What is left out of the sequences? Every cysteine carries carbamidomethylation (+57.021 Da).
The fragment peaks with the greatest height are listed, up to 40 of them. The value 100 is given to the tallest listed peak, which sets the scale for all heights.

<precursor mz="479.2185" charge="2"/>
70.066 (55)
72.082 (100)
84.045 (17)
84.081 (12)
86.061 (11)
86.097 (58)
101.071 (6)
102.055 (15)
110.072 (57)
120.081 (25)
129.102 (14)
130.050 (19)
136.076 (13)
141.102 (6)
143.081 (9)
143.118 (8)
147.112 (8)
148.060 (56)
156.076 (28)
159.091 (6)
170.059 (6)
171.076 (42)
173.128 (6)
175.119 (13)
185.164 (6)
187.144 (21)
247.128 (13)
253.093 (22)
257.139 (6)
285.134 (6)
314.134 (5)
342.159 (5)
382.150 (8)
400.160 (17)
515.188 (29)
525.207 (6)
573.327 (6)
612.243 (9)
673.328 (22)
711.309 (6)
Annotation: 70.07 = imm. P, 72.08 = imm. V, 84.05 = imm. E-H2O, 102.06 = imm. E, 110.07 = imm. H, 120.08 = imm. F, 130.05 = y1-H2O, 148.06 = y1, 247.13 = y2, 253.09 = internal-HD, 257.14 = internal-FH-CO, 285.13 = internal-FH, 382.15 = b3-H2O, 400.16 = b3, 515.19 = b4, 612.24 = b5, 711.31 = b6
Assignment: DFHDPVVE
Probability: 98%
Modified residues: none
Molecular formula: C43H60N10O15
Calculated monoisotopic mass: 956.4240 Da
Precursor mass error: -1.6 ppm
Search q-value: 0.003
Protein: CMRF35-like molecule 8 (CD300A, Q9UGN4)
Measured neutral mass: 956.422 Da
Peptide ends: one end was not made by the enzyme
Order not shown by the fragments: D1-H3

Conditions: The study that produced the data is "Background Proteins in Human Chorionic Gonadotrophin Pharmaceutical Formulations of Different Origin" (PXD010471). The sample was obtained from Homo sapiens. Digest: trypsin. Instrument and fragmentation method: Q Exactive, HCD.